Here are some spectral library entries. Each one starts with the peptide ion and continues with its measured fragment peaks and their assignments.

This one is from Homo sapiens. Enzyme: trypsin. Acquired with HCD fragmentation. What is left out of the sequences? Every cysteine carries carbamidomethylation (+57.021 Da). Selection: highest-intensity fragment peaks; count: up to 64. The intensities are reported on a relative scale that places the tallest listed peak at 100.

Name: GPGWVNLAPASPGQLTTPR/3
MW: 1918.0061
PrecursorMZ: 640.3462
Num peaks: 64
127.09 5 a2
141.10 6 int AP-CO
155.08 12 b2
169.10 14 int AP
172.11 10
175.12 5 y1
185.17 90
199.18 16
213.16 82
227.18 6
228.13 6 int NL
238.12 7 int PAS-H2O
255.15 14 y2-NH3
256.13 24 int PAS
272.17 15 y2
283.14 29 int PGQ
310.18 8
326.25 30
349.20 8 y6-H2O²⁺
370.19 11 a4
373.22 15 y3
396.23 5 int NLAP
398.18 5 b4
426.73 12 y8-NH3²⁺
435.25 74 y8²⁺
439.22 7
469.26 5 a5
474.27 49 y4
478.76 14 y9²⁺
497.25 9 b5
538.26 5 int PASPGQ
553.80 6 y11-H2O²⁺
562.81 17 y11²⁺
587.35 41 y5
594.27 5 b6-NH3
611.29 8 b6
667.36 6 int PGWVNL
679.34 5
707.36 13 b7-NH3
708.37 8
715.41 23 y6
724.38 14 b7
726.37 20
750.40 5
755.41 5 y7-NH3
767.42 6 a8
772.43 45 y7
777.41 6 b8-H2O
778.39 19 b8-NH3
779.39 9
795.42 32 b8
841.40 67
869.49 85 y8
954.48 58
956.51 23
963.51 10 b10
1027.56 8 y10
1032.53 7 b11-H2O
1033.52 9 b11-NH3
1050.54 16 b11
1067.57 100
1106.60 6 y11-H2O
1124.61 23 y11
1166.63 10
Assignment confidence: near certain

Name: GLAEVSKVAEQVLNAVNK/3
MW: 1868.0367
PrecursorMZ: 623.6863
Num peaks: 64
101.07 12 immonium Q
102.06 12 immonium E
110.07 17
120.08 20
129.10 43 y1-H2O
136.08 19
143.12 100 a2
147.11 9 y1
167.06 9
171.11 77 b2
173.09 12 int AE-CO
173.13 8
185.16 35 int VL-CO
197.13 7
201.09 28 int AE
201.12 11 int EV-CO
212.10 12
213.16 11 int VL
216.13 13 y4²⁺
225.04 24
229.12 8 int EV
239.10 68
242.15 29 b3
261.16 25 y2
295.10 37
299.06 13
300.15 7 int AEV
313.11 8
360.22 9 y3
369.12 21
371.19 14 b4
431.26 10 y4
515.28 7
545.30 32 y5
614.35 24
643.34 7
657.38 7
658.39 47 y6
663.88 14
677.40 11
698.39 11
700.40 28 y13²⁺
742.41 10
748.77 8
749.93 28 y14²⁺
755.43 9
757.46 22 y7
785.45 10
790.41 11
805.95 8 y15-NH3²⁺
814.46 31 y15²⁺
849.97 38 y16²⁺
850.47 44 y16²⁺+i
855.49 8 b9
885.52 14 y8
886.51 8
928.50 9
984.55 10 b10
1014.55 9 y9
1027.56 10
1085.59 15 y10
1112.59 7 b11
1184.66 12 y11
1227.68 7
Assignment confidence: near certain

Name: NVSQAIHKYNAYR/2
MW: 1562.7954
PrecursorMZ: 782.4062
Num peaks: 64
110.07 7 immonium H
129.10 3
141.10 6
169.10 7
175.12 16 y1
186.12 52 a2
192.08 3
209.10 20
214.12 41 b2
216.10 8 int SQ
266.16 9 int HK
280.14 25
283.14 6 b3-H2O
287.14 17 int SQA
301.15 7 b3
318.18 3
338.18 5 y2
393.22 8
409.22 6 y3
411.20 10 b4-H2O
429.21 6 b4
476.25 13 y7²⁺
483.22 10 b5-NH3
500.25 35 b5
522.27 13
523.27 18 y4
558.30 15
568.31 14 y9²⁺
613.34 9 b6
614.33 3
624.32 3
632.34 8 y10²⁺
650.36 7
667.34 5 y11-NH3²⁺
675.85 61 y11²⁺
678.39 8
686.33 38 y5
722.38 7
725.38 9 y12²⁺
728.41 8
730.38 13
746.92 7
749.43 10
750.39 14 b7
764.92 9
765.41 12
773.41 13 prec-H2O²⁺
773.90 55 prec-NH3²⁺
814.42 49 y6
878.49 11 b8
914.51 18
934.46 6 y7-NH3
951.48 100 y7
1006.56 5
1042.59 15
1064.57 36 y8
1135.60 36 y9
1171.65 11
1263.67 14 y10
1284.74 10
1285.73 7
1333.68 6 y11-NH3
1350.70 39 y11
1355.75 8
Assignment confidence: near certain